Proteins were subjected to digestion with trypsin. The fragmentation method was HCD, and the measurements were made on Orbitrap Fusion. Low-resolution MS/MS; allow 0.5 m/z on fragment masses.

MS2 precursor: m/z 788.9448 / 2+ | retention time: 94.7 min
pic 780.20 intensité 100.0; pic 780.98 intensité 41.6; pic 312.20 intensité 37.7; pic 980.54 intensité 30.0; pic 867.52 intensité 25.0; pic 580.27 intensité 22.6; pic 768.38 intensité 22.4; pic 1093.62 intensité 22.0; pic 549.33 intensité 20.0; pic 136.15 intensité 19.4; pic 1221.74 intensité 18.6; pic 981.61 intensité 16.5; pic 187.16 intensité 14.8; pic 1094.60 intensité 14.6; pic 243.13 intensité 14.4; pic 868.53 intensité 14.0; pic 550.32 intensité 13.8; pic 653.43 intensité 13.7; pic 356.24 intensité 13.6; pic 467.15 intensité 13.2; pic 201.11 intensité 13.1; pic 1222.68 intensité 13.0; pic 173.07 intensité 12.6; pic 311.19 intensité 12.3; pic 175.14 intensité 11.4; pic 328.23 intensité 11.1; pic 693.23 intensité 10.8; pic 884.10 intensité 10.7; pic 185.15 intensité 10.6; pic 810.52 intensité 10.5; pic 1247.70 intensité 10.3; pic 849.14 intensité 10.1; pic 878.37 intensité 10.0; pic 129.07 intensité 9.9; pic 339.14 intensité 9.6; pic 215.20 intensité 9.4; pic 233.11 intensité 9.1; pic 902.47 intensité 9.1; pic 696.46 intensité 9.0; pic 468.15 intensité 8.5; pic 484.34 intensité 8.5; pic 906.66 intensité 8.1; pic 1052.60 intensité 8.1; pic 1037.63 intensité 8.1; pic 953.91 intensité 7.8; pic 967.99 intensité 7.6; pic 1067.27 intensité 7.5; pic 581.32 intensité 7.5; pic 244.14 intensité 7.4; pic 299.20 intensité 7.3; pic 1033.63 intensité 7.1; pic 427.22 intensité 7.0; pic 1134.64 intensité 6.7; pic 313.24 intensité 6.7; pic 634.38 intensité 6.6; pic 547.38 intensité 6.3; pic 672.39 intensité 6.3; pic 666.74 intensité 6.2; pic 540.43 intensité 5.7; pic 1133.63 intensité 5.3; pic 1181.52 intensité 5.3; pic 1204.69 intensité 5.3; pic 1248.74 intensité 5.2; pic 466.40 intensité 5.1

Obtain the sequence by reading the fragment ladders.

The precursor has m/z 788.9448 and charge 2+, which gives a neutral mass of 1575.875 Da.

y ions in order from the C-terminus, measured from water plus a proton (19.018):
y1 175.14: +156.12 = R
y2 312.20: +137.06 = H
y3 427.22: +115.02 = D
y4 540.43: +113.21 = L/I
y5 653.43: +113.00 = L/I
y6 768.38: +114.95 = D
y7 867.52: +99.14 = V
y8 980.54: +113.02 = L/I
y9 1093.62: +113.08 = L/I
y10 1221.74: +128.12 = K/Q
Delta mass, final y ion to intact peptide (MH+): 355.14 = a stretch that the mass alone does not identify

b ladder from the N-terminus, baseline proton = 1.007:
b ion 243.13: +242.12 = maybe E + L/I, or K/Q + N; order not shown
b ion 356.24: +113.11 = L/I
b ion 484.34: +128.10 = K/Q
b ion 1037.63: +553.29 = a stretch that the mass alone does not identify

That gives [242.12 Da]L(K/Q)LLVDLLDHR; these steps do not settle the rest. L = Leu or Ile.

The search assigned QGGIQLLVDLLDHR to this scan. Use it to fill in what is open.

242.12 Da is QGG, whose residues add up to 242.102.
Peptide mass: 1575.873 Da (calculated).

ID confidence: very high
Fragment ions: precursor-H2O^2+ 780.20; y2 312.20; y8 980.54; y7 867.52; b6-NH3 580.27; y6 768.38; y9 1093.62; y10 1221.74; y8 iso1 981.61; y9 iso1 1094.60; b3 243.13; y7 iso1 868.53; y5 653.43; b4 356.24; b5-NH3 467.15; y10 iso1 1222.68; y1 175.14; a4 328.23; b12-H2O 1247.70; b4-NH3 339.14; a3 215.20; y12^2+ 696.46; b5 484.34; b10 1037.63; b6-NH3 iso1 581.32; y3 427.22; y9^2+ 547.38; y4 540.43; b11-NH3 1133.63; y10-NH3 1204.69; b5-H2O 466.40